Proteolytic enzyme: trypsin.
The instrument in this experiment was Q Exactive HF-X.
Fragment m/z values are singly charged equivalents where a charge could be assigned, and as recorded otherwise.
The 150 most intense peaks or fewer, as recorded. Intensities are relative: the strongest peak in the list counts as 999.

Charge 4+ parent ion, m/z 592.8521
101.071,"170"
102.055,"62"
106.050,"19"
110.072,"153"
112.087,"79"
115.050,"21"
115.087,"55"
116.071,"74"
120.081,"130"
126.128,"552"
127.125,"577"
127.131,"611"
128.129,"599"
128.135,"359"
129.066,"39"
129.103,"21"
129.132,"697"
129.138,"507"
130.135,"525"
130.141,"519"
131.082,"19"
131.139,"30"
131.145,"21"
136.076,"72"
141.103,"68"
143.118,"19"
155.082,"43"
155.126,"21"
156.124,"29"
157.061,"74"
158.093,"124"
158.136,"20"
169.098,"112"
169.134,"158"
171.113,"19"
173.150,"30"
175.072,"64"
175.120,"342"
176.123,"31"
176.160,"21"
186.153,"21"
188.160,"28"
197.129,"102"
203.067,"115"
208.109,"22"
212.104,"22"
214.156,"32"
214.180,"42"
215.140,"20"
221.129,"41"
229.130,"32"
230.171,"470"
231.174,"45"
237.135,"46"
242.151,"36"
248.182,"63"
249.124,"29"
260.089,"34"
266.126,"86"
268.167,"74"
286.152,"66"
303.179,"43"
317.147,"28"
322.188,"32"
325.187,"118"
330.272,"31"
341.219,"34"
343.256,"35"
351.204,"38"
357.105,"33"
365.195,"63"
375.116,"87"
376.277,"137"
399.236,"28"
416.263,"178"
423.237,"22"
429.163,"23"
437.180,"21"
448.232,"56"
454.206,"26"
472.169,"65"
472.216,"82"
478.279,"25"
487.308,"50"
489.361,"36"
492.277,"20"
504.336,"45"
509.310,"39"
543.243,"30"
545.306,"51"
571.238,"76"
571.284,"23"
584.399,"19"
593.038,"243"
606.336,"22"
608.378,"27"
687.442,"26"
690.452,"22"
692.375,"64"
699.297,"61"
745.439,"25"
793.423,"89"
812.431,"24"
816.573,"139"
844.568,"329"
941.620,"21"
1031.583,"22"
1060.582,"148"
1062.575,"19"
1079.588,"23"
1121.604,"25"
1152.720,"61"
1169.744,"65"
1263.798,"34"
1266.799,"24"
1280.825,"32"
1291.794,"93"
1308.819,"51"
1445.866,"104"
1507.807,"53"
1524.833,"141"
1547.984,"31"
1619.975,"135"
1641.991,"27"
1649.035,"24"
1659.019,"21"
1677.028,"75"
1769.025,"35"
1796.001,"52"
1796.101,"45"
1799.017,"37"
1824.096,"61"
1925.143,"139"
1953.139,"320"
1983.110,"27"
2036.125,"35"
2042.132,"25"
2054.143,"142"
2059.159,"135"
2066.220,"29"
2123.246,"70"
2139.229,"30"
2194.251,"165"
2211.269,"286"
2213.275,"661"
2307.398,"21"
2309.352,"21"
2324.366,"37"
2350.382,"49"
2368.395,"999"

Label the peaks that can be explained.
y1 (175.120), y3 (303.179), y4 (416.263), y5 (545.306), y6 (692.375), y7 (793.423), y10 (1060.582), y14 (1524.833), b2 (487.308), b3 (844.568), b4 (941.620), b6 (1152.720), b7 (1308.819), b11 (1677.028), b12 (1824.096), b13 (1953.139), b14 (2066.220), b15 (2123.246), y1-NH3 (158.093), y2-NH3 (229.130), y3-NH3 (286.152), y4-NH3 (399.236), y14-NH3 (1507.807), b7-NH3 (1291.794), b9-NH3 (1445.866), b11-H2O (1659.019), a1 (102.055), a3 (816.573), a7 (1280.825), a11 (1649.035), a12 (1796.101), a13 (1925.143), parent (2368.395), internal IGA (242.151), internal PGI (268.167), imm. R-NH3 (112.087), imm. F (120.081), cleaved tag (230.171), reporter (126.128), reporter (127.125), reporter (127.131), reporter (128.129), reporter (128.135), reporter (129.132), reporter (129.138), reporter (130.135), reporter (130.141), reporter (131.139), reporter (131.145), y1 iso1 (176.123), cleaved tag iso1 (231.174)

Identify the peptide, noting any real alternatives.
(ac)-SK(tmt)K(tmt)PPNRPGITFEIGAR
Reliability: 0.99

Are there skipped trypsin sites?
The number of missed sites is 1: after K2.

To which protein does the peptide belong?
PHD finger protein 20-like protein 1 (PHF20L1, A8MW92), residues 2 to 18.

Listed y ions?
y1, y3, y4, y5, y6, y7, y10 and y14.